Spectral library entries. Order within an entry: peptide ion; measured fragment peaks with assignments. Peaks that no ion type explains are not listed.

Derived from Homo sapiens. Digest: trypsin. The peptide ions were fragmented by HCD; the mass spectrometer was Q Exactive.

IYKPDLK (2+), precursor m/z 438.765
130.087	161	y1-17
136.076	597	Imm-Y
147.113	397	y1
213.088	125	int PD
226.155	31	int KP
242.186	96	y2-18
243.171	29	y2-17
249.160	588	a2
260.197	881	y2
277.155	132	b2
292.166	199	int YK
300.690	24	y5^2
326.171	168	int PDL
341.182	222	int KPD
375.226	71	y3
382.221	113	y6^2
405.251	30	b3
454.266	159	y4-18
472.278	999	y4
504.246	93	int YKPD
582.364	160	y5-18
600.374	715	y5
617.332	240	b5
745.421	33	y6-18
763.436	716	y6
Confidence: secure

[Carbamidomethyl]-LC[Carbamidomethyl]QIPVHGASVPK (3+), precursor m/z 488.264
133.042	68	Imm-C(cam)
143.117	999	a1
147.112	66	y1
169.133	44	int PV-28
197.127	71	int PV
226.154	96	y2-18
244.164	424	y2
289.095	313	int C[Carbamidomethyl]Q
303.146	65	a2
331.141	86	b2
348.194	165	y7^2
402.178	84	int C[Carbamidomethyl]QI
446.253	270	y9^2
459.198	104	b3
462.243	41	int PVHGA
502.796	69	y10^2
549.274	66	int PVHGAS
551.774	35	b10-18^2
558.318	200	y6
572.283	84	b4
646.837	63	y12^2
695.379	120	y7
891.500	417	y9
1004.586	44	y10
Confidence: probable